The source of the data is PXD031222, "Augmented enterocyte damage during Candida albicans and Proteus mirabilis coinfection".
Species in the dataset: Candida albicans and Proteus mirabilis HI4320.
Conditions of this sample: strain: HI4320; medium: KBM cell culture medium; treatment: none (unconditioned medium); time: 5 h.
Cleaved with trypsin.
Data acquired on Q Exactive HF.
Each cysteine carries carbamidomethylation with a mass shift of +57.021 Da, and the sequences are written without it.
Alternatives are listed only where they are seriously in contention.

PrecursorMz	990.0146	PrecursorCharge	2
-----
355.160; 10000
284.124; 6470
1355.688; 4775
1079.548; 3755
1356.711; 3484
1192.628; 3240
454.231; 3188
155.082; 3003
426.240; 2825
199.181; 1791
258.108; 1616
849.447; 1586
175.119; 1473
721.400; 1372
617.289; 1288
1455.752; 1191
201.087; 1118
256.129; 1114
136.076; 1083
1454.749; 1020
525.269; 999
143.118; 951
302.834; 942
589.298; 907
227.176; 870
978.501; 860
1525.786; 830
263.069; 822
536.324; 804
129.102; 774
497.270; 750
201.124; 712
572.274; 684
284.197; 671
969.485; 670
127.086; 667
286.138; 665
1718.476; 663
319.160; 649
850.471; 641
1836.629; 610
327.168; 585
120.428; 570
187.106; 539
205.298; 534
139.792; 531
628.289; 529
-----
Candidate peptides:
* VAPGEAVYITEQGQLFTR (very strong)
Error: -0.7 ppm
Matched intensity: 63%
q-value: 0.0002
Order taken from the database: V1-E5, G13-Q14, L15-T17
Annotated peaks: APGE internal 355.160, PGE internal 284.124, y11 1355.688, y9 1079.548, y10 1192.628, b5 454.231, GEA internal 258.108, y7 849.447, y1 175.119, y6 721.400, PGEAVY internal 617.289, y12 M+1 1455.752, imm Y 136.076, y12 1454.749, b6 525.269, a2 143.118, y8 978.501, y13 1525.786, y4 536.324, a6 497.270